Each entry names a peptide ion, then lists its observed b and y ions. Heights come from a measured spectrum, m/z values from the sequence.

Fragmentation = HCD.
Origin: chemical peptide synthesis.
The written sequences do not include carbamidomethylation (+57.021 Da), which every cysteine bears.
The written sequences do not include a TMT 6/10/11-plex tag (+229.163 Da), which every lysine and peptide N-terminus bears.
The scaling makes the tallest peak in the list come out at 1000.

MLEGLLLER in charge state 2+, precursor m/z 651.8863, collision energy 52
    [175.119]=1000 y1
    [304.162]=110 y2
    [322.211]=10 y5++
    [361.211]=720 b1
    [417.246]=80 y3
    [474.295]=400 b2
    [530.330]=40 y4
    [603.337]=390 b3
    [643.414]=10 y5
    [660.359]=870 b4
    [700.435]=110 y6
    [773.443]=190 b5
    [829.478]=20 y7
    [886.527]=20 b6
    [942.562]=10 y8

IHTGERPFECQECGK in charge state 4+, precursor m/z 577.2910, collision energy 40
    [217.152]=10 y2++
    [240.660]=160 b2++
    [291.184]=80 b3++
    [297.168]=70 y3++
    [319.695]=50 b4++
    [343.254]=410 b1
    [376.276]=270 y1
    [384.216]=70 b5++
    [389.887]=20 b8+++
    [432.901]=60 b9+++
    [433.297]=1000 y2
    [462.267]=120 b6++
    [480.313]=240 b2
    [486.245]=40 b10+++
    [510.793]=20 b7++
    [581.361]=30 b3
    [584.327]=110 b8++
    [593.328]=660 y3
    [638.382]=20 b4
    [648.849]=550 b9++
    [722.370]=190 y4
    [728.864]=140 b10++
    [767.425]=70 b5
    [792.893]=110 b11++
    [850.429]=10 y5
    [857.414]=40 b12++
    [923.526]=10 b6

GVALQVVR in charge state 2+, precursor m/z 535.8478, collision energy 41
    [175.119]=900 y1
    [274.187]=110 y2
    [287.192]=200 b1
    [373.256]=60 y3
    [386.260]=280 b2
    [457.297]=880 b3
    [501.314]=50 y4
    [570.381]=790 b4
    [614.398]=90 y5
    [685.436]=150 y6
    [698.440]=1000 b5
    [784.504]=70 y7
    [797.508]=230 b6

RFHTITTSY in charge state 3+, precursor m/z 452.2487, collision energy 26
    [182.081]=950 y1
    [269.113]=312 y2
    [386.227]=125 b4++
    [442.769]=312 b5++
    [493.293]=500 b6++
    [543.817]=888 b7++
    [587.333]=1000 b8++
    [670.399]=25 b3
    [771.446]=12 b4
    [884.530]=25 b5

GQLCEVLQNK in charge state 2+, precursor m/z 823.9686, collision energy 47
    [287.192]=730 b1
    [376.276]=270 y1
    [415.250]=1000 b2
    [490.319]=160 y2
    [528.334]=310 b3
    [618.377]=70 y3
    [688.365]=250 b4
    [731.461]=50 y4
    [817.408]=400 b5
    [830.530]=20 y5
    [916.476]=90 b6
    [1029.560]=30 b7